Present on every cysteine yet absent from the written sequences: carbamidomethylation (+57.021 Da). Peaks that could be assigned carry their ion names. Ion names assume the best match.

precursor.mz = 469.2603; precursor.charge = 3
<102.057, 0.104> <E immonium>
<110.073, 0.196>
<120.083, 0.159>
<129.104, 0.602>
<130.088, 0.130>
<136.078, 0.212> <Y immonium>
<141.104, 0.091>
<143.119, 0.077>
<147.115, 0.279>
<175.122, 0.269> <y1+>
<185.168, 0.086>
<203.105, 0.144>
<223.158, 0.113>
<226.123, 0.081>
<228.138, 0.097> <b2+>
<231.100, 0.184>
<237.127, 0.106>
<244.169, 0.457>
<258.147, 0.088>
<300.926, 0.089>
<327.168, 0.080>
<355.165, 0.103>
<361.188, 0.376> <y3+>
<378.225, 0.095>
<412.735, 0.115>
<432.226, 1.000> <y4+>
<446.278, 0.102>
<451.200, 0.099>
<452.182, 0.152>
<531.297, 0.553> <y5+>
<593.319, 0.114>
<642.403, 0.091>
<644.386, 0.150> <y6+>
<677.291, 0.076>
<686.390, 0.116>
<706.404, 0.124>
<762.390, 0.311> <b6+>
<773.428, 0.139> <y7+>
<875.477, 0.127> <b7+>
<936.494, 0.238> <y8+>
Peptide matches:
1. INNKYEIVAGER: 99%
Modifications: none; Monoisotopic mass: 1404.7361 Da; Taxon: Brochothrix thermosphacta

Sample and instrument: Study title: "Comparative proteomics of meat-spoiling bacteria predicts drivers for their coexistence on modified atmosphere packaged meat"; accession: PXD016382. Sample details: material: bacterial cells; medium: meat simulation medium; time: exponential growth phase. The digest was prepared with trypsin. The instrument was Q Exactive HF-X, and the fragmentation method was HCD.